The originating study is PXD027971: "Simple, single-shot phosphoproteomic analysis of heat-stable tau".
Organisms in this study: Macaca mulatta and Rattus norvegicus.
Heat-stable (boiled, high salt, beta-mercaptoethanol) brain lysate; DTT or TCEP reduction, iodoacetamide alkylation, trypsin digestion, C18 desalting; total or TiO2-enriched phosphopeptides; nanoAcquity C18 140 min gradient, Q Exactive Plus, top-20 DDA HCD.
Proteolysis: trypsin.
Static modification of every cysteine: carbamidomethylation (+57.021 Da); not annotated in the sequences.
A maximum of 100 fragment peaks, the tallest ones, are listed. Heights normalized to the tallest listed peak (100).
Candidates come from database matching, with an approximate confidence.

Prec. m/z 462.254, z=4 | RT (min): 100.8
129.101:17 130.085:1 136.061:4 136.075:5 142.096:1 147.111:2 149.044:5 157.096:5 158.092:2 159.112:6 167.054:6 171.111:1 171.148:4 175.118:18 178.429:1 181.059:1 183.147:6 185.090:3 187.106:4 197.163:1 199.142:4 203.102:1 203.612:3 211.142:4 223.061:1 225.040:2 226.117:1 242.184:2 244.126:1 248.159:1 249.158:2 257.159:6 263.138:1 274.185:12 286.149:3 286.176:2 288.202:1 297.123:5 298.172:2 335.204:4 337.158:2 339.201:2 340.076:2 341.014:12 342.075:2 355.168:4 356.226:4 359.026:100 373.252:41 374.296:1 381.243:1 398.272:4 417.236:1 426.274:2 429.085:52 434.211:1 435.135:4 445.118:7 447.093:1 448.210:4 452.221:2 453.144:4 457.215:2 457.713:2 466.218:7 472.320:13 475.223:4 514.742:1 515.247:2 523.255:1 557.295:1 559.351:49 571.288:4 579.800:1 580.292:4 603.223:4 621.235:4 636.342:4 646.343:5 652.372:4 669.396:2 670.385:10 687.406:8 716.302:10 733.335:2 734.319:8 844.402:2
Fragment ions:
m/z 559.351: y5
m/z 373.252: y3
m/z 175.118: y1
m/z 472.320: y4
m/z 274.185: y2
m/z 670.385: y6-NH3
m/z 716.302: b6-H2O
m/z 687.406: y6
m/z 734.319: b6
m/z 466.218: b8-H2O++
m/z 183.147: int. PL-CO
m/z 257.159: y2-NH3
m/z 159.112: int. SV-CO
m/z 157.096: int. SP-CO
m/z 356.226: y3-NH3
m/z 636.342: b6-H3PO4
m/z 199.142: int. VV
m/z 453.144: b3
m/z 603.223: b5-H2O
m/z 211.142: int. PL
m/z 171.148: int. VV-CO
m/z 355.168: b3-H3PO4
m/z 187.106: int. SV
m/z 475.223: b8++
m/z 435.135: b3-H2O
m/z 335.204: y6-H2O++
m/z 621.235: b5
m/z 571.288: b10-H2O++
m/z 580.292: b10++
m/z 286.149: b2
m/z 185.090: int. SP
m/z 844.402: b7-H2O
m/z 669.396: y6-H2O
m/z 158.092: y1-NH3
m/z 339.201: int. PLQ
m/z 242.184: int. LK
m/z 286.176: int. SVV
m/z 298.172: int. SPL
m/z 452.221: b4-H3PO4
m/z 515.247: b9-H2O++ 13C
m/z 523.255: b5-H3PO4
m/z 514.742: b9-H2O++
Leading candidate: ERS[Phospho]PALKSPLQSVVVR
Match probability: 99%
Close rivals: none close
PTMs: phosphorylation on S3 | Chemical formula: C77H137N24O26P | Calculated mass: 1844.9873 Da | Matched intensity: 51% | Bonds covered: 11 of 15 | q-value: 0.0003 | Observed mass: 1844.987 Da | Residues whose order the peaks leave open: E1-R2, P4-A5, K7-S8, P9-L10